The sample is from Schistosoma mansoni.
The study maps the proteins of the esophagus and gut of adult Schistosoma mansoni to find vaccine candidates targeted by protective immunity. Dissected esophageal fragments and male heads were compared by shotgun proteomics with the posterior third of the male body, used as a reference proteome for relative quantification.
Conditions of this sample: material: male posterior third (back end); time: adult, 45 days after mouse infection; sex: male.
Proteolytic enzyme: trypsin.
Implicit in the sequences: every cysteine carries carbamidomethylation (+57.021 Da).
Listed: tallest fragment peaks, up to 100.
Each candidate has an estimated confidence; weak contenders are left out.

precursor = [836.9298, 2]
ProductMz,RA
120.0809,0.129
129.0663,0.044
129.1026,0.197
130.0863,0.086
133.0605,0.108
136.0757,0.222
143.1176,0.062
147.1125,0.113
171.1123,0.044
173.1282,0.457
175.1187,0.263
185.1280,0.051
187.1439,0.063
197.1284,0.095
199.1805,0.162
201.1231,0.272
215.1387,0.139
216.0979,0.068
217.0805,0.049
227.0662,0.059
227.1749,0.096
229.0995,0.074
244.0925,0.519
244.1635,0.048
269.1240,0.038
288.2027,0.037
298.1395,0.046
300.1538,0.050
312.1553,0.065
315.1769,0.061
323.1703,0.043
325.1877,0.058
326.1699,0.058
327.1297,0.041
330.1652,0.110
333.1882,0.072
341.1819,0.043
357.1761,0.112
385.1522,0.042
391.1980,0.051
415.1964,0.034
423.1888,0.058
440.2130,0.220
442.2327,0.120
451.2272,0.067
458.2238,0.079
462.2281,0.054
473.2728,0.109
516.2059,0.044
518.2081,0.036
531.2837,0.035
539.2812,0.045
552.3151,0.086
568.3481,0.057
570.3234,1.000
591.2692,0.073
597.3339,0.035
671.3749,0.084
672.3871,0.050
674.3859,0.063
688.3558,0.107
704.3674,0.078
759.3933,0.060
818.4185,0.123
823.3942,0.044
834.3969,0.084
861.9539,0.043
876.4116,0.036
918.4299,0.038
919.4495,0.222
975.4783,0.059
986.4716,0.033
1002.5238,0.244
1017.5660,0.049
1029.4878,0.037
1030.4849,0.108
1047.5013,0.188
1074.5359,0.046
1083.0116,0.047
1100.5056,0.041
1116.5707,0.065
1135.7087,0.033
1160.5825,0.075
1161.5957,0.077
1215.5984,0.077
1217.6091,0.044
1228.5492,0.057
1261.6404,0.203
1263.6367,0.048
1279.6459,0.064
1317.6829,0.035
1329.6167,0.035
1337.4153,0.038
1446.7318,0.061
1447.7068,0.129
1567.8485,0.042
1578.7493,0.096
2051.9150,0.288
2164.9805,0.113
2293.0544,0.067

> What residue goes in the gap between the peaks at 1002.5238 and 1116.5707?
The distance between the peaks is 114.0469, which fits the residue mass of asparagine (N), 114.0429.

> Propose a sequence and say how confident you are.
DQLTVNPSFTPPGATK
Match confidence: 99%

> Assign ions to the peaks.
y1 = 147.11, y5 = 473.27, y6 = 570.32, y7 = 671.37, y10 = 1002.52, y11 = 1116.57, b2 = 244.09, b3 = 357.18, b4 = 458.22, y1-18 = 129.10, y1-17 = 130.09, y6-18 = 552.32, b2-17 = 227.07, b4-18 = 440.21, b5-18 = 539.28, a2 = 216.10, int PPGA = 323.17, F immonium = 120.08

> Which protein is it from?
Glycogen debranching enzyme (A0A3Q0KC14), residues 202 to 217.